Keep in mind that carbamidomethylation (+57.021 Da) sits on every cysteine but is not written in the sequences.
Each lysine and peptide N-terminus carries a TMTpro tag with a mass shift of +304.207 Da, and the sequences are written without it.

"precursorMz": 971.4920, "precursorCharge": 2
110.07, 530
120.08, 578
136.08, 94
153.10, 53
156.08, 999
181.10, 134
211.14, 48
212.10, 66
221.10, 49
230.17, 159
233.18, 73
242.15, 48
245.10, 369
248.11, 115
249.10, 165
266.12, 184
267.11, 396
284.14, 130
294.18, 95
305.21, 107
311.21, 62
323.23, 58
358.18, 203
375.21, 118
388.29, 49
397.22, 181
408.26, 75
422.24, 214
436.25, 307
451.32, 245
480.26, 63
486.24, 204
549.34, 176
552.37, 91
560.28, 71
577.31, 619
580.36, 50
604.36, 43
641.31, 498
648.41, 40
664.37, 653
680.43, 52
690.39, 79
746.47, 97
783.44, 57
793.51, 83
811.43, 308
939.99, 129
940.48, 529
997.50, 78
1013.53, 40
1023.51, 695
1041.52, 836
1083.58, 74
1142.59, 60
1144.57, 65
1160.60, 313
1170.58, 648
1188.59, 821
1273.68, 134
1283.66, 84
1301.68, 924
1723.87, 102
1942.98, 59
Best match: MLDFETFLPM[+15.9949]LQH
P(correct): 80%
Alternative assignments: MLDFETFLP[+15.9949]MLQH (20%)
Protein: Calglandulin (MYL4, A0A9F2NPL7); Residues: 106-118; Organism: Python bivittatus; Neutral mass: 1940.969 Da
Peaks accounted for (first sequence): 110.07 imm. H; 120.08 imm. F; 156.08 y1; 211.14 int LP; 242.15 int LQ; 245.10 int PM[+15.9949]; 266.12 y2-H2O; 267.11 y2-NH3; 284.14 y2; 305.21 whole tag; 358.18 int LPM[+15.9949]; 397.22 y3; 408.26 a1; 436.25 b1; 480.26 y4-CH4SO; 486.24 int PM[+15.9949]LQ; 549.34 b2; 577.31 y5-CH4SO; 641.31 y5; 664.37 b3; 690.39 y6-CH4SO; 783.44 a4; 811.43 b4; 940.48 b5; 1013.53 a6; 1023.51 b6-H2O; 1041.52 b6; 1160.60 a7; 1170.58 b7-H2O; 1188.59 b7; 1273.68 a8; 1283.66 b8-H2O; 1301.68 b8

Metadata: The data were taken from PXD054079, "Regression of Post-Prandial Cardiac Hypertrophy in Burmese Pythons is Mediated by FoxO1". The sample was sourced from Python bivittatus. Recorded for this sample: material: heart ventricle tissue; mixed: pooled feeding timepoints (TMT multiplex). Proteolysis: trypsin. Data were collected on Q Exactive HF-X. Charge deconvolution was applied to those fragments whose charge was readable.